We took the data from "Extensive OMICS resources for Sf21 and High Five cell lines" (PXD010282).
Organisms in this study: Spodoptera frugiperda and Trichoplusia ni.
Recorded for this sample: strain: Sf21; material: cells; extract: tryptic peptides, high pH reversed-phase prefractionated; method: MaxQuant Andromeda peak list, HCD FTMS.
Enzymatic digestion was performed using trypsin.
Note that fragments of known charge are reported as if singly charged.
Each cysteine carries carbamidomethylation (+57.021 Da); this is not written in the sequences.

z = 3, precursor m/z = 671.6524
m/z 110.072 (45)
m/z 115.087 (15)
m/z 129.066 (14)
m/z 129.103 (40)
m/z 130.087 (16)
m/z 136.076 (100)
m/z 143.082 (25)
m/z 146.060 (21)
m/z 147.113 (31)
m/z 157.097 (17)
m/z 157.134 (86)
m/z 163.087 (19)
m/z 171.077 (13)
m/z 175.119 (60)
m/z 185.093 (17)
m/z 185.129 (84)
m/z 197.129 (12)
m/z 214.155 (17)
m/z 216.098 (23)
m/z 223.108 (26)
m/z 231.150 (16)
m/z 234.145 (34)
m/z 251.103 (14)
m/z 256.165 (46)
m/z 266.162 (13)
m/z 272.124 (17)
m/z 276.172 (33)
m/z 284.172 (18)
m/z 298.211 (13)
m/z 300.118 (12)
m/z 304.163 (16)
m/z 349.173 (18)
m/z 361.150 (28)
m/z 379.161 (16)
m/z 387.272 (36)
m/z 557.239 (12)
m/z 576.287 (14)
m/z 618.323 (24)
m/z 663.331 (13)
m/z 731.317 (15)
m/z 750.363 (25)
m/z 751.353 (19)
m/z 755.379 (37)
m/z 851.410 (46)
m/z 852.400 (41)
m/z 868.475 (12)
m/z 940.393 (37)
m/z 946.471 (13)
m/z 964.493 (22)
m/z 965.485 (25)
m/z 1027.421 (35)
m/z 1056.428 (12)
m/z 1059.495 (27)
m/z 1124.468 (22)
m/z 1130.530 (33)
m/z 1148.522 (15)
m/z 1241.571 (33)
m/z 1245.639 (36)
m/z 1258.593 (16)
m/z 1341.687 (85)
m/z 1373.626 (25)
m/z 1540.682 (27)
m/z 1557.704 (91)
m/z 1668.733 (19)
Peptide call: ALAAEPSDQANW[+3.9949]HSNLER
Conf.: 90%
Formula: C84H129N27O31 | Calculated mass: 2011.9348 Da | Error: +0.3 ppm | Backbone bonds with an ion: 10 of 17 | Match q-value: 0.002 | Measured neutral mass: 2011.935 Da
Interpreted peaks:
1557.70,y13
157.13,a2
185.13,b2
175.12,y1
256.17,b3
110.07,immonium H
755.38,y6
1130.53,y9
1241.57,y10-17
1540.68,y13-17
1059.50,y8
1373.63,y11
618.32,y5
1668.73,y14-18
272.12,internal-AAE
304.16,y2
300.12,internal-PSD